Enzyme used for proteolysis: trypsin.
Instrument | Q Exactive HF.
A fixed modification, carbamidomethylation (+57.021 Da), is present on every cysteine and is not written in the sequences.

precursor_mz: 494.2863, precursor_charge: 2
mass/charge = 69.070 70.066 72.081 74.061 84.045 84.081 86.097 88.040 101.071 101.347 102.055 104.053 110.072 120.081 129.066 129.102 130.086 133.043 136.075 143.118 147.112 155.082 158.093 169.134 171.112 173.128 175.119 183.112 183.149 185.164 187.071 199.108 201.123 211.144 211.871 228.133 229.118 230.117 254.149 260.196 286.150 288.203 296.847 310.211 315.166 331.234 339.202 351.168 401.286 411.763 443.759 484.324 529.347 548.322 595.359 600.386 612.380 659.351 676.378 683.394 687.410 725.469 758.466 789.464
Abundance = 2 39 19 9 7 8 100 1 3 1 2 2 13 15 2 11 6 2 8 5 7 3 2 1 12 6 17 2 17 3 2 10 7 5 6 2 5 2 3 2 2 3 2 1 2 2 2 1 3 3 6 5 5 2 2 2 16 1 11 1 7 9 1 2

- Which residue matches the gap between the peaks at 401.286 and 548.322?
  Gap of 147.036 observed, consistent with residue mass 147.035 for methionine (M) with oxidation.

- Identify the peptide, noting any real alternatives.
  1. TPLQM[Oxidation]LLR, probability 0.99

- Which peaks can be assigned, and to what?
  y(1) (175.119), y(2) (288.203), y(3) (401.286), y(4) (548.322), y(5) (676.378), y(6) (789.464), y(7) 2+ (443.759), b(2) (199.108), y(1)-NH3 (158.093), y(4)-CH4SO (484.324), y(5)-CH4SO (612.380), y(5)-NH3 (659.351), y(6)-CH4SO (725.469), y(7)-CH4SO 2+ (411.763), a(1) (74.061), a(2) (171.112), int. PL-CO (183.149), int. PL (211.144), int. PLQ (339.202), imm. P (70.066), imm. Q-NH3 (84.045), imm. L/I (86.097), imm. Q (101.071), imm. M (104.053)

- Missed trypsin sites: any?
  No site was missed.

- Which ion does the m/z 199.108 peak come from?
  The peak at m/z 199.108 belongs to b(2), i.e. the first 2 residues (TP), charge 1+.

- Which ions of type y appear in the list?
  y1, y2, y3, y4, y5, y6 and y7.

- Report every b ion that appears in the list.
  b2.